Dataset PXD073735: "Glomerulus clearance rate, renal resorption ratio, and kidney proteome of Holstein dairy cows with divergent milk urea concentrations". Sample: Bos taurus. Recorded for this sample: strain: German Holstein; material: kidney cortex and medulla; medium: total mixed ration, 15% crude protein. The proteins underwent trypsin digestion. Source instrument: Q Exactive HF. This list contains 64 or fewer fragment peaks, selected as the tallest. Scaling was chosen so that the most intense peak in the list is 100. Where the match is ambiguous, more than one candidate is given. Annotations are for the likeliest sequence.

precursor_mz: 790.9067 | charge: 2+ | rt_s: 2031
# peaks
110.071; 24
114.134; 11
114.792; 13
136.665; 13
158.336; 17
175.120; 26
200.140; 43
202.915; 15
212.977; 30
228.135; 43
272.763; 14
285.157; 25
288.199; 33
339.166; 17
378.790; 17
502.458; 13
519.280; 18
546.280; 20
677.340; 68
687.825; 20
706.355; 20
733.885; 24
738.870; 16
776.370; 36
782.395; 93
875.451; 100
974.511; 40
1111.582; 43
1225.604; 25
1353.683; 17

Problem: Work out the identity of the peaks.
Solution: {"y1 +R": 175.120, "y2 +L": 288.199, "y4 +EE": 546.280, "y6 +TE": 776.370, "y7 +V": 875.451, "y8 +V": 974.511, "y9 +H": 1111.582, "y10 +N": 1225.604, "y12 +GA": 1353.683, "y12^2": 677.340, "y13^2 +L": 733.885, "b2 +NL": 228.135, "b3 +G": 285.157, "b7": 706.355, "b4-17": 339.166, "a2": 200.140, "p-17^2": 782.395, "immonium H": 110.071}

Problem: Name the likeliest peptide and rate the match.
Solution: NLGANHVVTEEELR
Certainty: 99%

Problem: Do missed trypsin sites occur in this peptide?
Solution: Zero.